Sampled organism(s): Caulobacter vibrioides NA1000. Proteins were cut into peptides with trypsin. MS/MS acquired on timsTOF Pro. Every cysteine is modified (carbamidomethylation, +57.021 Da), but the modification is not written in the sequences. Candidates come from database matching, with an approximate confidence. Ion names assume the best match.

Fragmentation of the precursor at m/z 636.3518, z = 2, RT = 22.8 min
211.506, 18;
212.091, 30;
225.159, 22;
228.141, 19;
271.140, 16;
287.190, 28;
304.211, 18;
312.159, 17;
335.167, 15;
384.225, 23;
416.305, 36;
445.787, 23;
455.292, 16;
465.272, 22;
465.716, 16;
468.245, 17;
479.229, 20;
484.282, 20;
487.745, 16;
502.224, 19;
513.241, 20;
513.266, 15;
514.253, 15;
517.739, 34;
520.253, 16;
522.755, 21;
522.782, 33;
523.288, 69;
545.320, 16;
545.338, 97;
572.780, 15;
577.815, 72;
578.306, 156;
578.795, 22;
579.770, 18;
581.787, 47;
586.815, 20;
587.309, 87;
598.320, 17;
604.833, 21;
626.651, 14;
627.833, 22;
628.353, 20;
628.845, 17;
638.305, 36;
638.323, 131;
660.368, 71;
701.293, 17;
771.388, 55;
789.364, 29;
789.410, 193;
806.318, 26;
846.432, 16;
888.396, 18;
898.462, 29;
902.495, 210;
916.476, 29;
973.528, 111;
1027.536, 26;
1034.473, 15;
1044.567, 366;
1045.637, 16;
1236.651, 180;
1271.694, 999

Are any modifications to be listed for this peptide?
Modifications to report: none.

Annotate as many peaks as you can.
{"545.338": "y(4)", "660.368": "y(5)", "789.410": "y(6)", "902.495": "y(7)", "973.528": "y(8)", "1044.567": "y(9)", "522.782": "y(9) 2+", "586.815": "y(10) 2+", "1027.536": "y(9)-NH3", "577.815": "y(10)-H2O 2+", "578.306": "y(10)-NH3 2+", "627.833": "prec-NH3 2+", "1271.694": "prec", "271.140": "internal-QAA", "384.225": "internal-QAAL"}

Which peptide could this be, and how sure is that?
VQAALEDELRK
Reliability: 0.99
Alternative assignments: none in contention

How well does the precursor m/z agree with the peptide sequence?
Computed m/z 636.3513, giving +0.7 ppm error.

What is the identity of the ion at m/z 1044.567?
The ion observed at m/z 1044.567 is y(9). It represents the last 9 residues (AALEDELRK), charge 1+.